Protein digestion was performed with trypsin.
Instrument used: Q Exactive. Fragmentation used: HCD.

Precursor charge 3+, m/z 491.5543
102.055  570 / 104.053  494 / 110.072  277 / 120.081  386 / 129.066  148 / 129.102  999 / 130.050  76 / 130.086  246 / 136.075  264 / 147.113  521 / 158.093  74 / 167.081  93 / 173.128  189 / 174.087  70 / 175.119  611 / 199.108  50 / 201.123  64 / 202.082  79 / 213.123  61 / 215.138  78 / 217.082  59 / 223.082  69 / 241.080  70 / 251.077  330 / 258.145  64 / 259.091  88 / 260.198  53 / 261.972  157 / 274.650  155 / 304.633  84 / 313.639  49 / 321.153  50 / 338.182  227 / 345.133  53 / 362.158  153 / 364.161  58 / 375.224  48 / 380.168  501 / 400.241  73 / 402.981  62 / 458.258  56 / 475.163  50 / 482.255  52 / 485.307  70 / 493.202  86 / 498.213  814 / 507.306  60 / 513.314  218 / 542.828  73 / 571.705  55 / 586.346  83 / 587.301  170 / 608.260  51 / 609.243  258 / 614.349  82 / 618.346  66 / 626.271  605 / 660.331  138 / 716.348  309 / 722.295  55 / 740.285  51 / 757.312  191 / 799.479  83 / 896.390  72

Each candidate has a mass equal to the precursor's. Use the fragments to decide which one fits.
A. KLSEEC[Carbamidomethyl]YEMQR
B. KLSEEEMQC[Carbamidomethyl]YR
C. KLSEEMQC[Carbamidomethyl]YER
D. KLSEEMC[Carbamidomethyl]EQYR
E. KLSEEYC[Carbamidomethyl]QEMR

Choose B, KLSEEEMQC[Carbamidomethyl]YR.

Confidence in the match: 99%
Matched peaks: {"102.055": "imm. E", "104.053": "imm. M", "136.075": "imm. Y", "158.093": "y1-NH3", "175.119": "y1", "313.639": "y4++", "321.153": "y2-NH3", "338.182": "y2", "458.258": "b4", "475.163": "internal-SEEE", "498.213": "y3", "587.301": "b5", "608.260": "y4-H2O", "609.243": "y4-NH3", "626.271": "y4", "716.348": "b6", "740.285": "y5-NH3", "757.312": "y5"}